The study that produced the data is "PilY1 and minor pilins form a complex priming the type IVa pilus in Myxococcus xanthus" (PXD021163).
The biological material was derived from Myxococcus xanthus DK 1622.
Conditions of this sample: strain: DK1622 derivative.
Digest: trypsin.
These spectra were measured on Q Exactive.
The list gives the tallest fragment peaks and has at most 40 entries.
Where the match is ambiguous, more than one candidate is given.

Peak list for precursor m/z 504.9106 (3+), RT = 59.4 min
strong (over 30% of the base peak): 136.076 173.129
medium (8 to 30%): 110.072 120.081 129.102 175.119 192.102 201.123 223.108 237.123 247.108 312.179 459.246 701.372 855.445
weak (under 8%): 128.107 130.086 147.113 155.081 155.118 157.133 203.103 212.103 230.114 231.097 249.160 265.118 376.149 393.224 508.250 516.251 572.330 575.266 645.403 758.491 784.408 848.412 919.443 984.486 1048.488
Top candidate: TVYTEAM(+15.99)EIFHR [firm]
Modifications: oxidation on M7
Elemental formula: C67H101N17O21S
Calculated mass: 1511.7079 Da
Error: +1.4 ppm
Matched intensity: 78%
Bond coverage: 10 of 11
Organism: Myxococcus xanthus
Residues whose order the peaks leave open: T1-V2
Marked peaks:
- 175.119: y1
- 312.179: y2
- 459.246: y3
- 572.330: y4
- 701.372: y5
- 848.412: y6
- 919.443: y7
- 1048.488: y8
- 575.266: y9(2+)
- 201.123: b2
- 784.408: y6-CH4SO
- 855.445: y7-CH4SO
- 984.486: y8-CH4SO
- 173.129: a2
- 203.103: TE-CO internal
- 231.097: TE internal
- 237.123: YT-CO internal
- 247.108: YT-H2O internal
- 265.118: YT internal
- 110.072: immonium H
- 120.081: immonium F
- 136.076: immonium Y